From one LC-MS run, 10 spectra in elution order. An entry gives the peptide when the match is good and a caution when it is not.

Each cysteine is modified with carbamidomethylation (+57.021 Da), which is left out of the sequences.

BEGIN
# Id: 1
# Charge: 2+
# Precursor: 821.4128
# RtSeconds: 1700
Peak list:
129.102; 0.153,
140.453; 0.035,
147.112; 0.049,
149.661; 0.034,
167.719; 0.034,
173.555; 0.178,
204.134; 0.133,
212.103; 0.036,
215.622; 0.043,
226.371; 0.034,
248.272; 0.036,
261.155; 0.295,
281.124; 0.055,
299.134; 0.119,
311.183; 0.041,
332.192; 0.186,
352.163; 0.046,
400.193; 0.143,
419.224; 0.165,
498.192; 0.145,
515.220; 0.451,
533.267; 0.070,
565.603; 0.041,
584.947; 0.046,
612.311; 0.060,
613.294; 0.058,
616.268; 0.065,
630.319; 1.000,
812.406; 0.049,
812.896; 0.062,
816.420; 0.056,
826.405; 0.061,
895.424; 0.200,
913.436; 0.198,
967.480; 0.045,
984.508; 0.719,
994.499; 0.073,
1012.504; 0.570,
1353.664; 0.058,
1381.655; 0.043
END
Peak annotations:
m/z 129.102: y1-H2O
m/z 147.112: y1
m/z 204.134: y2
m/z 212.103: int PN
m/z 261.155: y3
m/z 281.124: int PNS-H2O
m/z 299.134: int PNS
m/z 332.192: y4
m/z 400.193: b3
m/z 419.224: y5
m/z 498.192: b4-NH3
m/z 515.220: b4
m/z 533.267: y6
m/z 612.311: y7-H2O
m/z 613.294: y7-NH3
m/z 630.319: y7
m/z 826.405: y9-NH3
Ranked matches:
* RQDDAPLNVPNSAGGK with an M+3 precursor - 0.80
* RQDDAPLN(deam)VPNSAGGK with an M+2 precursor - 0.10

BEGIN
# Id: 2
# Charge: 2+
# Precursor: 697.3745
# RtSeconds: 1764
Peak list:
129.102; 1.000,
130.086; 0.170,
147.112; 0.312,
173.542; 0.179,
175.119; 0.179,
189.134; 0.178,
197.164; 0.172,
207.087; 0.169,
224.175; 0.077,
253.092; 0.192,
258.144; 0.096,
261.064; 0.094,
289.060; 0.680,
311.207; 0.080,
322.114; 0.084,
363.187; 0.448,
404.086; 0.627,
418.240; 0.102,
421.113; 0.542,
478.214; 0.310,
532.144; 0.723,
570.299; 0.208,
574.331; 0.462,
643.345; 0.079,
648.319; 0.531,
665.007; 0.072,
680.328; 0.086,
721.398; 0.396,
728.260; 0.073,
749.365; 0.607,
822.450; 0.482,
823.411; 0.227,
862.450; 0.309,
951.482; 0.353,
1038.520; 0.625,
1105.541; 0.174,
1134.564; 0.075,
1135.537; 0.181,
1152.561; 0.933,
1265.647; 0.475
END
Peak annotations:
m/z 189.134: y1
m/z 224.175: b2-H2O
m/z 258.144: int VAS
m/z 418.240: y4
m/z 574.331: y6
m/z 721.398: y7
m/z 822.450: y8
m/z 951.482: y9
m/z 1038.520: y10
m/z 1135.537: y11-NH3
m/z 1152.561: y11
m/z 1265.647: y12
Ranked matches:
* KLNSETFGVASAR(me) - 0.85
* anything else - 0.15
Monoisotopic mass: 1392.7361 Da
Share of listed intensity explained: 34%

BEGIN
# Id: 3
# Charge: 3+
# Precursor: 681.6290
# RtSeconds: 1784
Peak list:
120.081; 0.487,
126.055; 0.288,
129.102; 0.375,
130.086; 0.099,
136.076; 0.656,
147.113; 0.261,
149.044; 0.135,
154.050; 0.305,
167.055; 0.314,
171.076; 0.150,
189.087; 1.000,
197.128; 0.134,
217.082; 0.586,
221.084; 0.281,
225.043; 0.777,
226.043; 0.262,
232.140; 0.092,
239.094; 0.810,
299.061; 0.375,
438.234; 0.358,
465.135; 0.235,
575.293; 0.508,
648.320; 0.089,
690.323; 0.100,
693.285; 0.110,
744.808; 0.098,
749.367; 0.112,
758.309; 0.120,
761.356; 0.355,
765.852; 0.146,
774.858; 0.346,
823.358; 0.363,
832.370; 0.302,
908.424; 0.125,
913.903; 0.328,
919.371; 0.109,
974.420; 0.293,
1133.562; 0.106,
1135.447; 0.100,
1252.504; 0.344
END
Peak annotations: no assignments
Ranked matches: none found

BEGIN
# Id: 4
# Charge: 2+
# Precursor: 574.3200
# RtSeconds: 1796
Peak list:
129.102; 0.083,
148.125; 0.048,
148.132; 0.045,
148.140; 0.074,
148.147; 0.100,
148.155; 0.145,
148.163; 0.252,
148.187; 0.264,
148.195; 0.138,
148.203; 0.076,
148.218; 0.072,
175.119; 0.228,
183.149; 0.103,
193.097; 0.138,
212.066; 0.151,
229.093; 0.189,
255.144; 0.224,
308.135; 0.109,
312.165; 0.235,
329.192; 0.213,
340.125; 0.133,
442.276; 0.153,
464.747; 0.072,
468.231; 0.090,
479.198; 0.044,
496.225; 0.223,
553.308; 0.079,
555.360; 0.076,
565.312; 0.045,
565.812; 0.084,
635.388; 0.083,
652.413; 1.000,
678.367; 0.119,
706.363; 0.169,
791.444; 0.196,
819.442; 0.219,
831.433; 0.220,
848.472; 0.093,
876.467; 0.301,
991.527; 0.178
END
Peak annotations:
m/z 175.119: y1
m/z 212.066: b3
m/z 255.144: y2-NH3
m/z 312.165: y3-NH3
m/z 329.192: y3
m/z 340.125: b4
m/z 442.276: y4
m/z 468.231: a5
m/z 479.198: b5-NH3
m/z 496.225: b5
m/z 555.360: y5
m/z 565.312: p-H2O 2+
m/z 565.812: p-NH3 2+
m/z 635.388: y6-NH3
m/z 652.413: y6
m/z 678.367: a7
m/z 706.363: b7
m/z 819.442: b8
m/z 848.472: a9
m/z 876.467: b9
Ranked matches:
* GN(-nh3)GQRPLLGPR - 0.40
* GNGQ(-nh3)RPLLGPR - 0.30
* anything else - 0.30

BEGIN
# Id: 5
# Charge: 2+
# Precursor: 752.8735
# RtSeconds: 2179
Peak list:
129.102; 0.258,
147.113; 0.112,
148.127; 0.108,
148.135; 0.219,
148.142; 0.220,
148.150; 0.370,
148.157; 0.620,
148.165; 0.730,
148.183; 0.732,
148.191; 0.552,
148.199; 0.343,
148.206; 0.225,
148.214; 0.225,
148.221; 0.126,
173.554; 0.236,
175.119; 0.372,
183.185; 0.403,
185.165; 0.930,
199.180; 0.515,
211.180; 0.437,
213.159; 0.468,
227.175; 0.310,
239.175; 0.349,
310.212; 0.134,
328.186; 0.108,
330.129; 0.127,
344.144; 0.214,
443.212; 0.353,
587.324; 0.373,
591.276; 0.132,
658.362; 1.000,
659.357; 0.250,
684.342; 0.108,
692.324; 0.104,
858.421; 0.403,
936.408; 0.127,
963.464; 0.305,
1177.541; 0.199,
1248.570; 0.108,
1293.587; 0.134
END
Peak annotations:
m/z 175.119: y1
m/z 185.165: a2
m/z 213.159: b2
m/z 328.186: b3
m/z 330.129: int DDV
m/z 344.144: int IDD
m/z 443.212: b4
m/z 587.324: y5
m/z 658.362: y6
m/z 963.464: y8
Ranked matches:
* VIDDVSW(diox)AGQNIR - 0.90
Monoisotopic mass: 1503.7318 Da
Share of listed intensity explained: 33%

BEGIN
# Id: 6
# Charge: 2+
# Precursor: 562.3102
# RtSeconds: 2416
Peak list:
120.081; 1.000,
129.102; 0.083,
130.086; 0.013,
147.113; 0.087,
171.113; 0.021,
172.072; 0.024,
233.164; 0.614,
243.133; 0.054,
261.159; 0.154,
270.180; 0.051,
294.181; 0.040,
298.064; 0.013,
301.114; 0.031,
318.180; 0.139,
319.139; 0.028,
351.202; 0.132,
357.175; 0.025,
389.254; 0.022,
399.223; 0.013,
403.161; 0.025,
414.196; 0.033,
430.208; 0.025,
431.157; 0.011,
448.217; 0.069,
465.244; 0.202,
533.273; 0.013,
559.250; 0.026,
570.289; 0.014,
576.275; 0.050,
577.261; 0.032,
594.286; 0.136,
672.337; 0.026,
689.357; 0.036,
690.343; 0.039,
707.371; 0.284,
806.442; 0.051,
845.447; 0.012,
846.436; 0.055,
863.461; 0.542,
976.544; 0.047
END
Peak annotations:
m/z 120.081: immonium F
m/z 129.102: y1-H2O
m/z 130.086: y1-NH3
m/z 147.113: y1
m/z 171.113: int LG
m/z 172.072: int NG
m/z 233.164: a2
m/z 243.133: int LE
m/z 261.159: b2
m/z 270.180: int LGV
m/z 294.181: y2
m/z 301.114: int ENG
m/z 318.180: b3
m/z 319.139: int NGF
m/z 351.202: y3
m/z 357.175: int LEN
m/z 399.223: int GVLE
m/z 414.196: int LENG
m/z 448.217: y4-NH3
m/z 465.244: y4
m/z 576.275: y5-H2O
m/z 577.261: y5-NH3
m/z 594.286: y5
m/z 689.357: y6-H2O
m/z 690.343: y6-NH3
m/z 707.371: y6
m/z 806.442: y7
m/z 845.447: y8-H2O
m/z 846.436: y8-NH3
m/z 863.461: y8
m/z 976.544: y9
Ranked matches:
* FLGVLENGFK - 0.99
Monoisotopic mass: 1122.6073 Da
Share of listed intensity explained: 96%

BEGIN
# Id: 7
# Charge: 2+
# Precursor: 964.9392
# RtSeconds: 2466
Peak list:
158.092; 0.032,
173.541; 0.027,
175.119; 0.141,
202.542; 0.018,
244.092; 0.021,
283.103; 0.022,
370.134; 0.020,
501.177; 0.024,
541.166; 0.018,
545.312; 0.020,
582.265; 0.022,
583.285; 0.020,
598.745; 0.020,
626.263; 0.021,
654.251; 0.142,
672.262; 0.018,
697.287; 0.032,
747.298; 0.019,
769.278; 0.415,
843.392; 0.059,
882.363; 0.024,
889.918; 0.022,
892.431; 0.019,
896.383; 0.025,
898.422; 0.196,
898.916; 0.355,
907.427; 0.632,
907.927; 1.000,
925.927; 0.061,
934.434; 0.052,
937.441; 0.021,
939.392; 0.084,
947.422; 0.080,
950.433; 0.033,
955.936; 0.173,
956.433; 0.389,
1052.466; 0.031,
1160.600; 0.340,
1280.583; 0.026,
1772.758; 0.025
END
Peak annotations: no assignments
Ranked matches: not identified

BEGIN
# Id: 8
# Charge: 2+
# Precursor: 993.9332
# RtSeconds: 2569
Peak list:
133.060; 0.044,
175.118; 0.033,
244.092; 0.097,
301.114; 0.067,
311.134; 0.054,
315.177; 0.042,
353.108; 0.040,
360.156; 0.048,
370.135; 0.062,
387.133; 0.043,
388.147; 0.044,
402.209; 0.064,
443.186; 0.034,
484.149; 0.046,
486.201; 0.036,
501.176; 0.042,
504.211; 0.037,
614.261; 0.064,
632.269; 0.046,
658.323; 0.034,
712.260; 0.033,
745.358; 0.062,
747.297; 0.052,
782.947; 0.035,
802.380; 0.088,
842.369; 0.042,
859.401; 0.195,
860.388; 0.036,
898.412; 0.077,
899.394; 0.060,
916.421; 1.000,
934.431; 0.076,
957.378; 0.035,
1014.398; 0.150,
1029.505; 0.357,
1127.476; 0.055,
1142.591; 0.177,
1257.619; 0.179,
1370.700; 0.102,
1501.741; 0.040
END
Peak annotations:
m/z 175.118: y1
m/z 244.092: b2
m/z 301.114: b3
m/z 315.177: y3-H3PO4
m/z 360.156: int MLD
m/z 370.135: b4-H2O
m/z 388.147: b4
m/z 402.209: y4-H3PO4
m/z 501.176: b5-H2O
m/z 614.261: b6-H2O
m/z 632.269: b6
m/z 658.323: y6-H3PO4
m/z 745.358: y7-H3PO4
m/z 747.297: b7
m/z 802.380: y8-H3PO4
m/z 842.369: b8-H2O
m/z 859.401: y9-H3PO4
m/z 860.388: b8
m/z 916.421: y10-H3PO4
m/z 957.378: y9
m/z 1014.398: y10
m/z 1029.505: y11-H3PO4
m/z 1127.476: y11
m/z 1142.591: y12-H3PO4
m/z 1257.619: y13-H3PO4
m/z 1370.700: y14-H3PO4
m/z 1501.741: y15-H3PO4
Ranked matches:
* DQGSMLDLIGGGSQQSAS(ph)R - 0.80
* DQGSMLDLIGGGSQQS(ph)ASR - 0.20

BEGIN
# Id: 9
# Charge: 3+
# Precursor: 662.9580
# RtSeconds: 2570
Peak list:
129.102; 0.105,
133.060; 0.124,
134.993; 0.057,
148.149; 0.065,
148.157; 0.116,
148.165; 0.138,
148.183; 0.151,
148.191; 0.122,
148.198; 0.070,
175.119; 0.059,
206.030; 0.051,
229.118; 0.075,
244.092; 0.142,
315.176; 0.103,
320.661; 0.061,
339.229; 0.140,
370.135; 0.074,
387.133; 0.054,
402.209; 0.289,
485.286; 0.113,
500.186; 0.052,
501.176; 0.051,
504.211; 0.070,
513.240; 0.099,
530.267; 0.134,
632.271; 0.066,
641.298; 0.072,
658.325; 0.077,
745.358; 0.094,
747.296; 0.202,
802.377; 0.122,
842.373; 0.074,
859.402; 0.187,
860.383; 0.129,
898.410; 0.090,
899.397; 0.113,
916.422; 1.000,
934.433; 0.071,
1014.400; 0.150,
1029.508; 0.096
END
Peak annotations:
m/z 175.119: y1
m/z 229.118: int LD
m/z 244.092: b2
m/z 315.176: y3-H3PO4
m/z 370.135: b4-H2O
m/z 402.209: y4-H3PO4
m/z 500.186: y4
m/z 501.176: b5-H2O
m/z 530.267: y5-H3PO4
m/z 632.271: b6
m/z 658.325: y6-H3PO4
m/z 745.358: y7-H3PO4
m/z 747.296: b7
m/z 802.377: y8-H3PO4
m/z 842.373: b8-H2O
m/z 859.402: y9-H3PO4
m/z 860.383: b8
m/z 916.422: y10-H3PO4
m/z 1014.400: y10
m/z 1029.508: y11-H3PO4
Ranked matches:
* DQGSMLDLIGGGSQQSAS(ph)R - 0.85
* DQGSMLDLIGGGSQQS(ph)ASR - 0.10
Monoisotopic mass: 1985.8514 Da
Share of listed intensity explained: 63%

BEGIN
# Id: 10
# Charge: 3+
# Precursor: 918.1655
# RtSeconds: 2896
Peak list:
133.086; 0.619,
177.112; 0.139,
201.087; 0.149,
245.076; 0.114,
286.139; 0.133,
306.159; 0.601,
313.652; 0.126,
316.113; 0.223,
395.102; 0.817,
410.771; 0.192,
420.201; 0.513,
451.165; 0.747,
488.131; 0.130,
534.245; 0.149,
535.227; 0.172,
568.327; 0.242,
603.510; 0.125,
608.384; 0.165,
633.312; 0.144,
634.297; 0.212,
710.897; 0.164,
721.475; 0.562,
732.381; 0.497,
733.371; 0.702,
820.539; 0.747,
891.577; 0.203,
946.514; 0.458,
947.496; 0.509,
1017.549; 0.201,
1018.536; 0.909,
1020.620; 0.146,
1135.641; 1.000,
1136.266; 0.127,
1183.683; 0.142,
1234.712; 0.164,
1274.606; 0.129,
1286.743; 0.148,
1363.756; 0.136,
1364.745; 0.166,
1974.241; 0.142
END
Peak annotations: no assignments
Ranked matches: unknown

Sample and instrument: Peptides were produced with trypsin as the protease. The experiment used Orbitrap Fusion as its mass spectrometer.